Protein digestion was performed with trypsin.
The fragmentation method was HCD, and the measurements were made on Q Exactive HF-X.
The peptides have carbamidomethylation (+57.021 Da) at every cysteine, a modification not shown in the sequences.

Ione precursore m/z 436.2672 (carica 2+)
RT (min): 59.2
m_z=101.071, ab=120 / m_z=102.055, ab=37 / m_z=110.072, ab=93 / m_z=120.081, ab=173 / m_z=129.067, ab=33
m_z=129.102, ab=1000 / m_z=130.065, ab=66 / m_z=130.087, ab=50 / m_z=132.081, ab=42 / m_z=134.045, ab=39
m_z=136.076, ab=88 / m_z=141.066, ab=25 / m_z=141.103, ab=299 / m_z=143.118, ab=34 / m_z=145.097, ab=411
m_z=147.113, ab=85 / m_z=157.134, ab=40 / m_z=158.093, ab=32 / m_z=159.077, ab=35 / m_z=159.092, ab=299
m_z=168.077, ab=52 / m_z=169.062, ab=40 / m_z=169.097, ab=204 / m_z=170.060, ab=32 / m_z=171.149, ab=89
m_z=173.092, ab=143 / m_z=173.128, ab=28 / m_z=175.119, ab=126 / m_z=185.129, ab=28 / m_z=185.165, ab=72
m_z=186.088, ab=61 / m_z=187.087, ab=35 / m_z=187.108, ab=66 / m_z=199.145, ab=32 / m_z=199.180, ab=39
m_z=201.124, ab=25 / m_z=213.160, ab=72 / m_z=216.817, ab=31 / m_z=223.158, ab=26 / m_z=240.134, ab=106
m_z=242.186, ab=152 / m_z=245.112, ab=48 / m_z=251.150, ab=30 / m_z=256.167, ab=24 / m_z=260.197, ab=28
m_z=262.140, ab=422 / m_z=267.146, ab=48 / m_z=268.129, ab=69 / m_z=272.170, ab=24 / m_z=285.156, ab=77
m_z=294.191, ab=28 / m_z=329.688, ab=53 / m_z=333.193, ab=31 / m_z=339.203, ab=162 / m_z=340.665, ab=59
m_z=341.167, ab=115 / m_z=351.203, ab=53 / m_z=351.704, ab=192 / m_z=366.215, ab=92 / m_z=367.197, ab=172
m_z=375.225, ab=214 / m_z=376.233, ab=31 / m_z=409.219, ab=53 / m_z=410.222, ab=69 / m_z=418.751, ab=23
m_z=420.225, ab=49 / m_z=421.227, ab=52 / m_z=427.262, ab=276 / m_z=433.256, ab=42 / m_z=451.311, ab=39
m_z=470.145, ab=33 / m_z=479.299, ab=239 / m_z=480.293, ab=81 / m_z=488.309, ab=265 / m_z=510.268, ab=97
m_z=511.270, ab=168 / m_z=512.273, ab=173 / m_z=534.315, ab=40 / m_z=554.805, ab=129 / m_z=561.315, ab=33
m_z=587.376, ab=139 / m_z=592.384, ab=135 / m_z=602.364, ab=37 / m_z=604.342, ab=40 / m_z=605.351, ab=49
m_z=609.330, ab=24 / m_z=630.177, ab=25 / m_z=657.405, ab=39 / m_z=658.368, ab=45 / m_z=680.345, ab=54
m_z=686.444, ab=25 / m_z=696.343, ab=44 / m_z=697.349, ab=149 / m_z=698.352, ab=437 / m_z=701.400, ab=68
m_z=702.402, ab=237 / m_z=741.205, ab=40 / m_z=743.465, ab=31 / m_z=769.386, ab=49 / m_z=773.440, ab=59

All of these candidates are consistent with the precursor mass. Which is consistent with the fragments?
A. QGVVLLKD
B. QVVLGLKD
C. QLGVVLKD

Selected: A, QGVVLLKD. Matched fragment ions of the b and y series: 10 for A, 4 for B and 4 for C.

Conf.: very strong, 99%
Ions assigned: 134.045 is y1, 262.140 is y2, 375.225 is y3, 488.309 is y4, 587.376 is y5, 294.191 is y5++, 686.444 is y6, 743.465 is y7, 186.088 is b2, 285.156 is b3, 245.112 is y2-NH3, 168.077 is b2-H2O, 169.062 is b2-NH3, 267.146 is b3-H2O, 268.129 is b3-NH3, 366.215 is b4-H2O, 367.197 is b4-NH3, 479.299 is b5-H2O, 592.384 is b6-H2O, 101.071 is a1, 158.093 is a2, 427.262 is precursor-H2O++, 256.167 is internal GVV